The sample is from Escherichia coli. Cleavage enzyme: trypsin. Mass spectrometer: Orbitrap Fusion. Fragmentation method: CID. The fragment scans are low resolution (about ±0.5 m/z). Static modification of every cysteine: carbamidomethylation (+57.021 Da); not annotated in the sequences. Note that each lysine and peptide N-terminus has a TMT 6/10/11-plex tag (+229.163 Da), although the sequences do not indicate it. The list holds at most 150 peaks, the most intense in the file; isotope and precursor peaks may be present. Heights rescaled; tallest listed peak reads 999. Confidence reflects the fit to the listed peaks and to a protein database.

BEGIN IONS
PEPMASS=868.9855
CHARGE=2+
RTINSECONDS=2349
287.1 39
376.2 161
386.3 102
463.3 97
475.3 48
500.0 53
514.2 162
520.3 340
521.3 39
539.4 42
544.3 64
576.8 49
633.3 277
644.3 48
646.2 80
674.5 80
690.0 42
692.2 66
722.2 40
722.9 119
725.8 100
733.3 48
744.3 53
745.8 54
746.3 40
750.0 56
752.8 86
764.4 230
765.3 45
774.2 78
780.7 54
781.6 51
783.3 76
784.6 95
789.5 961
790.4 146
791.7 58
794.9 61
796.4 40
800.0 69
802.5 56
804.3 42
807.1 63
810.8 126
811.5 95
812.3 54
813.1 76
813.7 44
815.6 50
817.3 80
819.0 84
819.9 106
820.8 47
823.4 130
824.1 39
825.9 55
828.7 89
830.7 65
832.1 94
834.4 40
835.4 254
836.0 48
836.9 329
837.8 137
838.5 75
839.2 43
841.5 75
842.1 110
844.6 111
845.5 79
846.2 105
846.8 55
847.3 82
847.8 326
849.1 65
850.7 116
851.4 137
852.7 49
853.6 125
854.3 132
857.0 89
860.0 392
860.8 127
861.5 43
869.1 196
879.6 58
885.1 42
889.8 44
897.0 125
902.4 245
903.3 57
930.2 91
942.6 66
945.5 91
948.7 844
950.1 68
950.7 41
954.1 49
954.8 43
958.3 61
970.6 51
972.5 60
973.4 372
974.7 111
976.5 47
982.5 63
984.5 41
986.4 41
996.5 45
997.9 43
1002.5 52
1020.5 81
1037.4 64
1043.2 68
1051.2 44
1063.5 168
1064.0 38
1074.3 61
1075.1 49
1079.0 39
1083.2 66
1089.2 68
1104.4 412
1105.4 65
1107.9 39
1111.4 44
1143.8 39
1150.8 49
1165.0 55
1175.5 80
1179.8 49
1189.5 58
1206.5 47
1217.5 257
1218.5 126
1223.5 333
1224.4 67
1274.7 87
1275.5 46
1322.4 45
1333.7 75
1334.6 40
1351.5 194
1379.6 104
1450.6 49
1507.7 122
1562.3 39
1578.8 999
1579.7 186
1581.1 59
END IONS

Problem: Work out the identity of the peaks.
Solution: 789.5 = b5 | 948.7 = y7 | 1104.4 = b8 | 860.0 = parent-H2O++ | 973.4 = b7 | 520.3 = y3 | 1223.5 = y9 | 633.3 = y4 | 1217.5 = b9 | 835.4 = y6 | 902.4 = b6 | 764.4 = y5 | 1351.5 = y10 | 1063.5 = y8 | 514.2 = b3 | 376.2 = y1 | 790.4 = b5 isotope | 1218.5 = b9 isotope | 386.3 = b2 | 725.8 = y11++ | 463.3 = y2 | 945.5 = a7 | 646.2 = a4 | 1224.4 = y9 isotope | 1105.4 = b8 isotope | 1189.5 = a9 | 903.3 = b6 isotope | 1450.6 = y11 | 1206.5 = y9-NH3 | 765.3 = y5 isotope | 746.3 = y5-H2O | 287.1 = b1 | 521.3 = y3 isotope

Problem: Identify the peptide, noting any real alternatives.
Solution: GVQCDLAMIGSK
Match confidence: 0.99